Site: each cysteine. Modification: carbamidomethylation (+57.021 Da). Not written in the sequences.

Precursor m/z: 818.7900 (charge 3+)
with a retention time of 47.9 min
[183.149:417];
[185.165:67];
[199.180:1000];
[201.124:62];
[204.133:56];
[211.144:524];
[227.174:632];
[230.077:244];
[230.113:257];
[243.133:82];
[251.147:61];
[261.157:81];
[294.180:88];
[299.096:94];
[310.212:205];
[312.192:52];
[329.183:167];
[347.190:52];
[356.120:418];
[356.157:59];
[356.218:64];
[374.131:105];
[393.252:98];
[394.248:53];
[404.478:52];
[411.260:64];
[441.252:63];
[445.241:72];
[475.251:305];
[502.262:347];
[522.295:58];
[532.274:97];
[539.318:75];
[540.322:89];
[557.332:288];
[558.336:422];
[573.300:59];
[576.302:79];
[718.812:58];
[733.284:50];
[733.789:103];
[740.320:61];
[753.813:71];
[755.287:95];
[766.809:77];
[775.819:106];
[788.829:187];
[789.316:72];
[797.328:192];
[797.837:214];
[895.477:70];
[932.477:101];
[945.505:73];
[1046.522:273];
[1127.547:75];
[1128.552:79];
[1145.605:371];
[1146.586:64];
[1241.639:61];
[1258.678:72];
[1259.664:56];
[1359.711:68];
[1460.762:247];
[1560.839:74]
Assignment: LLEPLVTQVTTLVNTNSKGPSNK picked at isotope +1, 0.50 or LLEPLVTQ(+0.98)VTTLVNTNSKGPSNK, 0.40
A deamidated peptide is hard to tell from a heavier isotope of the unmodified one.
Protein: Catenin alpha-1 (CTNNA1, P35221)
Protein's organism: Homo sapiens
Measured neutral mass: 2453.348 Da (M+1 peak)
Explained peaks (first sequence): a2 = 199.180 | b2 = 227.174 | y2 = 261.157 | internal PLV = 310.212 | internal VTQ = 329.183 | internal GPSN = 356.157 | b3 = 356.218 | internal PLVT = 411.260 | y4 = 445.241 | y5 = 502.262 | internal PLVTQ = 539.318 | internal PLVTQ iso1 = 540.322 | y11^2+ = 573.300 | y9 = 932.477 | y10 = 1046.522 | y11-17 = 1128.552 | y11 = 1145.605 | y12-17 = 1241.639 | y12 = 1258.678 | y13 = 1359.711 | y14 = 1460.762

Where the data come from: Species: Homo sapiens. Conditions of this sample: material: lung tissue; clinical group: adjacent non-tumor lung; method: label-free LC-MS/MS, Q Exactive, basic reversed-phase fractionation; fraction: bRPLC fraction 07. Peptides were produced with trypsin as the protease. Note that fragmentation was by HCD.